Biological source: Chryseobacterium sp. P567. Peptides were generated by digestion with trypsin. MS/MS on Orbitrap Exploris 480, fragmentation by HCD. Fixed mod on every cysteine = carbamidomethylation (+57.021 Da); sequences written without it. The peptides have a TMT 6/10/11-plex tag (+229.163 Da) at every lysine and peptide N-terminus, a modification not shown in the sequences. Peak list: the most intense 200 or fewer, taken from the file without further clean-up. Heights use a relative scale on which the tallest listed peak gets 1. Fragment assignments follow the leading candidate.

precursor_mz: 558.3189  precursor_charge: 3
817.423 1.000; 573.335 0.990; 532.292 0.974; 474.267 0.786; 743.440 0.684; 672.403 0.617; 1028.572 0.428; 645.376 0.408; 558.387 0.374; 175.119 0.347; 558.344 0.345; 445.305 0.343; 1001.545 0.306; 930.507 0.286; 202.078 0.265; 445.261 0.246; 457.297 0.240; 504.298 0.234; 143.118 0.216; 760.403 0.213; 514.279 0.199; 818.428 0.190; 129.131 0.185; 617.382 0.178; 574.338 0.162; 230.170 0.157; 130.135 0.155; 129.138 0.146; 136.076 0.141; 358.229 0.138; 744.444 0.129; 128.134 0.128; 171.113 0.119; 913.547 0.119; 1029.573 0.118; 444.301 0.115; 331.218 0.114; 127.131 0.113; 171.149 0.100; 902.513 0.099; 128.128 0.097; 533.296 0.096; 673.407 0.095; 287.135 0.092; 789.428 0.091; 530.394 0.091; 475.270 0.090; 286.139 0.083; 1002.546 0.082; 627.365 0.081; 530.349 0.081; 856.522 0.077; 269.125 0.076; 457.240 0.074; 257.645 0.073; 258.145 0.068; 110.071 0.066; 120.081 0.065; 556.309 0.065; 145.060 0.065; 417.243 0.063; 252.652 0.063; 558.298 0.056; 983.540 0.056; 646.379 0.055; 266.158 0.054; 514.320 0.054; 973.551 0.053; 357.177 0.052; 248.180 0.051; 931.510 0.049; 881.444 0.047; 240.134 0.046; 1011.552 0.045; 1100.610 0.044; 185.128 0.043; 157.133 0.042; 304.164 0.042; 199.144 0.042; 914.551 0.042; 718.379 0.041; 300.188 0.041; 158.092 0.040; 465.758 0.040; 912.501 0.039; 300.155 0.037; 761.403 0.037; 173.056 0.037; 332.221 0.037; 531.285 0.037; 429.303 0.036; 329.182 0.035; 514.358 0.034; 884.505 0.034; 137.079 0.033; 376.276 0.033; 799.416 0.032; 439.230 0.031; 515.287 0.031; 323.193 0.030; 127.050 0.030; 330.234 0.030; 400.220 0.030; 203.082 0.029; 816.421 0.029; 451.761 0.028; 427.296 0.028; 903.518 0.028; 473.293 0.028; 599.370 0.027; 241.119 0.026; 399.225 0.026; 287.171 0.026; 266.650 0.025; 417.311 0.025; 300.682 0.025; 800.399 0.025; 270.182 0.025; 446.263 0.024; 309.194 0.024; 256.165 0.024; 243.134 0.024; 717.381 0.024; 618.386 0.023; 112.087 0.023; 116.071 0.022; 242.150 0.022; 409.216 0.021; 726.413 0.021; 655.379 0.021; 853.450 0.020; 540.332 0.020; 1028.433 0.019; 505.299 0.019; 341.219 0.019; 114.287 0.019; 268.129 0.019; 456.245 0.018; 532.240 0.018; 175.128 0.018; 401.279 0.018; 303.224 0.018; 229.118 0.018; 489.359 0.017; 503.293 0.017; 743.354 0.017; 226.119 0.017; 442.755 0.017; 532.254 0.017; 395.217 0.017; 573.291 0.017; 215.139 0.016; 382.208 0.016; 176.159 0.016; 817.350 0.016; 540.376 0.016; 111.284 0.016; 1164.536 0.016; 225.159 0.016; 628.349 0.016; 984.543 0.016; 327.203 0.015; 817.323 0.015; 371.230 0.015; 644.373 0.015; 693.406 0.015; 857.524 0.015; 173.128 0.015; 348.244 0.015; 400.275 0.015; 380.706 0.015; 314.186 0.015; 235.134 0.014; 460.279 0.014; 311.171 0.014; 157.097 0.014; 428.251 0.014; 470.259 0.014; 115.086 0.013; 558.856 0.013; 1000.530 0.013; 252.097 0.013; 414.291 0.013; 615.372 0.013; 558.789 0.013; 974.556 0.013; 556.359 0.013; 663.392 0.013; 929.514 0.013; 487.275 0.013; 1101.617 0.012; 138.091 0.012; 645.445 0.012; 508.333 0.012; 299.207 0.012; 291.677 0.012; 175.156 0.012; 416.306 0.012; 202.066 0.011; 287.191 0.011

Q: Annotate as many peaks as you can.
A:
| m/z | ion |
|---|---|
| 175.119 | y1 +R |
| 304.164 | y2 +E |
| 417.243 | y3 +L |
| 474.267 | y4 +G |
| 573.335 | y5 +V |
| 287.171 | y5++ |
| 672.403 | y6 +V |
| 743.440 | y7 +A |
| 856.522 | y8 +L |
| 913.547 | y9 +G |
| 1028.572 | y10 +N[Deamidated] |
| 331.218 | b1 +T |
| 445.261 | b2 +N |
| 532.292 | b3 +S |
| 645.376 | b4 +I |
| 760.403 | b5 +N[Deamidated] |
| 817.423 | b6 +G |
| 930.507 | b7 +L |
| 1001.545 | b8 +A |
| 1100.610 | b9 +V |
| 158.092 | y1-NH3 |
| 287.135 | y2-NH3 |
| 400.220 | y3-NH3 |
| 457.240 | y4-NH3 |
| 556.309 | y5-NH3 |
| 655.379 | y6-NH3 |
| 726.413 | y7-NH3 |
| 1011.552 | y10-NH3 |
| 514.279 | b3-H2O |
| 627.365 | b4-H2O |
| 628.349 | b4-NH3 |
| 799.416 | b6-H2O |
| 800.399 | b6-NH3 |
| 912.501 | b7-H2O |
| 983.540 | b8-H2O |
| 303.224 | a1 |
| 504.298 | a3 |
| 617.382 | a4 |
| 789.428 | a6 |
| 902.513 | a7 |
| 973.551 | a8 |
| 143.118 | int. GL-CO |
| 145.060 | int. N[Deamidated]G-CO |
| 157.097 | int. VG |
| 157.133 | int. LA-CO |
| 171.113 | int. GL |
| 171.149 | int. VV-CO |
| 173.056 | int. N[Deamidated]G |
| 185.128 | int. LA |
| 199.144 | int. VV |
| 215.139 | int. LE-CO |
| 229.118 | int. IN[Deamidated] |
| 242.150 | int. GLA |
| 243.134 | int. LE |
| 256.165 | int. VVG |
| 270.182 | int. AVV |
| 286.139 | int. IN[Deamidated]G |
| 300.155 | int. GLE |
| 327.203 | int. AVVG |
| 341.219 | int. GLAV |
| 357.177 | int. N[Deamidated]GLA |
| 399.225 | int. IN[Deamidated]GL |
| 112.087 | R-NH3 immonium |
| 230.170 | tag ion |
| 127.131 | tag reporter |
| 128.128 | tag reporter |
| 128.134 | tag reporter |
| 129.131 | tag reporter |
| 129.138 | tag reporter |
| 130.135 | tag reporter |
| 332.221 | b1 iso1 |
| 446.263 | b2 iso1 |
| 475.270 | y4 iso1 |
| 505.299 | a3 iso1 |
| 515.287 | b3-H2O iso1 |
| 533.296 | b3 iso1 |
| 574.338 | y5 iso1 |
| 618.386 | a4 iso1 |
| 646.379 | b4 iso1 |
| 673.407 | y6 iso1 |
| 744.444 | y7 iso1 |
| 761.403 | b5 iso1 |
| 818.428 | b6 iso1 |
| 857.524 | y8 iso1 |
| 903.518 | a7 iso1 |
| 914.551 | y9 iso1 |
| 931.510 | b7 iso1 |
| 974.556 | a8 iso1 |
| 984.543 | b8-H2O iso1 |
| 1002.546 | b8 iso1 |
| 1029.573 | y10 iso1 |
| 1101.617 | b9 iso1 |

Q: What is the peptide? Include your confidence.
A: TNSIN[Deamidated]GLAVVGLER
Conf.: 0.99

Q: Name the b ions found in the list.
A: b1, b2, b3, b4, b5, b6, b7, b8 and b9.

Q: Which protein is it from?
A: CT398-like coiled coil hairpin domain-containing protein (EG352_21950, A0A1Z3VYE5, Chryseobacterium indologenes), residues 192 to 205; it is shared, with other genes numbering 2.